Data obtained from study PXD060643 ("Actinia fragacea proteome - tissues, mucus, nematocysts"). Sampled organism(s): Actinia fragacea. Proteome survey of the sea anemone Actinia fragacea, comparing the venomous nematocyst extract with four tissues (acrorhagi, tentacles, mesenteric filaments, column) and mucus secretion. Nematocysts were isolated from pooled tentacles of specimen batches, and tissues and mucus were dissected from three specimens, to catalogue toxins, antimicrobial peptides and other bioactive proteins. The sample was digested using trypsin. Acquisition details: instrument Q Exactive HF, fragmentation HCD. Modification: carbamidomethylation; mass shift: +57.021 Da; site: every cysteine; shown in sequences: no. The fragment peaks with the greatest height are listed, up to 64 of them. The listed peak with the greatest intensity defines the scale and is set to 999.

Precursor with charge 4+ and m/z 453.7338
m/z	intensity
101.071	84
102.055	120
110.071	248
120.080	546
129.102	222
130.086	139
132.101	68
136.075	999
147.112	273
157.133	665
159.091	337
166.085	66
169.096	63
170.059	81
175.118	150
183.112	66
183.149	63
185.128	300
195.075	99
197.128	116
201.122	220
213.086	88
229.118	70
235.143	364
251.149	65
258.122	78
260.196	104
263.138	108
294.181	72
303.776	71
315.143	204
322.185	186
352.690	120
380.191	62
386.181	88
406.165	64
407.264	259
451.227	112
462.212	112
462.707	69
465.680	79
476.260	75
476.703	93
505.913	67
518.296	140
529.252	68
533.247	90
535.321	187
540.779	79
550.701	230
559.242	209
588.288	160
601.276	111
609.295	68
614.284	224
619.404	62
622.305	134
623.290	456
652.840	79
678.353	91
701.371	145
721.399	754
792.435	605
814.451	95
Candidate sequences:
1) YVNNQLEHLLHEFR, 0.99
PTMs: none | Monoisotopic mass: 1810.9115 Da | Matched intensity: 32% | Bonds covered: 9 of 13 | Neutral mass: 1810.906 Da | Stretches of unproven order: Y1-V2, N3-L6
Identified fragments: 136.08 Imm-Y, 120.08 Imm-F, 235.14 a2, 110.07 Imm-H, 322.19 y2, 588.29 y4, 175.12 y1, 701.37 y5, 102.06 Imm-E, 451.23 y3, 601.28 b5-H2O, 263.14 b2, 814.45 y6, 101.07 Imm-Q, 652.84 y10-NH3^2+, 540.78 y8^2+, 476.26 y7^2+, 380.19 internal LEH